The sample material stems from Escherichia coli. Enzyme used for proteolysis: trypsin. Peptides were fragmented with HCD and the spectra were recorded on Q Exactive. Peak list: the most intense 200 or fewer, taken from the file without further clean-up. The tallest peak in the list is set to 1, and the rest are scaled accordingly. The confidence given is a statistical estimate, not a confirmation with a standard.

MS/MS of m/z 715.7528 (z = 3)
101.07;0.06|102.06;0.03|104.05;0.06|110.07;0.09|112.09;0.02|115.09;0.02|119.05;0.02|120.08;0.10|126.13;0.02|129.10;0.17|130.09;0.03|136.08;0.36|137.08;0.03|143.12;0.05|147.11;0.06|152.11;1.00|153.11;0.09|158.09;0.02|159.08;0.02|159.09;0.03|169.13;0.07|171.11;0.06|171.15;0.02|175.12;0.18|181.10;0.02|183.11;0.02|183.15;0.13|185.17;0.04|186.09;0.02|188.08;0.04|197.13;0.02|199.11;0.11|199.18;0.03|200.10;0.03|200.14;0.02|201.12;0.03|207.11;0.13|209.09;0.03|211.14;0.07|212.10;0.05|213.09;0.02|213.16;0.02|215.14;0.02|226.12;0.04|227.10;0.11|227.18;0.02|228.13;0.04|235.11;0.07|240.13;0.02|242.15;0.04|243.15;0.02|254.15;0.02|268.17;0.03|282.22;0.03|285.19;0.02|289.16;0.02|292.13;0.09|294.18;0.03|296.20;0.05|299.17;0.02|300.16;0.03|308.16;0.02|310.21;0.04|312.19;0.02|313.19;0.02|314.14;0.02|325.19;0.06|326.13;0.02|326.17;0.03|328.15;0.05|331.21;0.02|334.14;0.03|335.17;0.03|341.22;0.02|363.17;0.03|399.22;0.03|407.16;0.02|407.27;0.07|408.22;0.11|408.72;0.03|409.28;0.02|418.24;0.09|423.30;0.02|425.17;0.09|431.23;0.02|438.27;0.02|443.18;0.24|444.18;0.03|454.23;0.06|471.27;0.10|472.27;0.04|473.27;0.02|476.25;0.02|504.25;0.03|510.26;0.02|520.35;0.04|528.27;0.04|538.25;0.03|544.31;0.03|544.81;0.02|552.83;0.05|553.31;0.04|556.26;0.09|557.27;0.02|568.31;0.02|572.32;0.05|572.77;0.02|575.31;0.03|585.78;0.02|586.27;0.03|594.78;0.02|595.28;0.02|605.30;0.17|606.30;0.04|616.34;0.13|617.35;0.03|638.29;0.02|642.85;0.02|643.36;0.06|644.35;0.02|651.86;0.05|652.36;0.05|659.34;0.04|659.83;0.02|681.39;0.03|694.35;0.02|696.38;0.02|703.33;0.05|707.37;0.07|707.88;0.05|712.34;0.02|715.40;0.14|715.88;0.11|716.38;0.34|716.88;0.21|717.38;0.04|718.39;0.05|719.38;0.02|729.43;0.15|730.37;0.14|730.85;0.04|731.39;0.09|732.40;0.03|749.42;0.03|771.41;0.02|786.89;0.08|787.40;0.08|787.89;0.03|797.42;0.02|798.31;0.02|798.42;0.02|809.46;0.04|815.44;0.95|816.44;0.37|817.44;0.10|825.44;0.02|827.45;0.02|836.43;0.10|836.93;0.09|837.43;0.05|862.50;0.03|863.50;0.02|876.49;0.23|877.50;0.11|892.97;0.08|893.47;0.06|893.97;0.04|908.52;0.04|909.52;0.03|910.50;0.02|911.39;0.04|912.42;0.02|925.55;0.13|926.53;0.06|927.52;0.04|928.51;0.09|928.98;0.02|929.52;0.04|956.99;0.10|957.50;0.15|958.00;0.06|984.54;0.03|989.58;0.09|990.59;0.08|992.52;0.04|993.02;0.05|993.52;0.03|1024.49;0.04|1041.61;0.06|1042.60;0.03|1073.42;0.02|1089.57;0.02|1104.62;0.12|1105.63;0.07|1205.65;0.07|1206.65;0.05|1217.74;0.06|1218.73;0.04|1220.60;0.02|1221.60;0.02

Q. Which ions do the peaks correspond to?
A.
175.12 y1 +R
289.16 y2 +N
504.25 y4 +SQ
605.30 y5 +T
718.39 y6 +I
815.44 y7 +P
408.22 y7(2+)
928.51 y8 +I
1041.61 y9 +L
228.13 b2 +LN
568.31 b5 +KPD
681.39 b6 +L
809.46 b7 +Q
908.52 b8 +V
552.83 b9(2+) +K[Crotonyl]
1217.74 b10 +L
158.09 y1-NH3
797.42 y7-H2O
399.22 y7-H2O(2+)
544.31 b9-NH3(2+)
200.14 a2
294.18 int. PIT-H2O
312.19 int. PIT
326.17 int. PDL
341.22 int. LQV
409.28 int. VK[Crotonyl]L
423.30 int. K[Crotonyl]LI
454.23 int. PDLQ
520.35 int. K[Crotonyl]LIP
749.42 int. PDLQVK[Crotonyl]
101.07 imm. Q
112.09 imm. R-NH3
408.72 y7(2+) 13C
544.81 b9-NH3(2+) 13C
606.30 y5 13C
816.44 y7 13C
817.44 y7 13C2
929.52 y8 13C

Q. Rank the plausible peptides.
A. LNKPDLQVK[Crotonyl]LIPITSQNR
Probability correct: 99%

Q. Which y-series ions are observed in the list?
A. y1, y2, y4, y5, y6, y7, y8 and y9.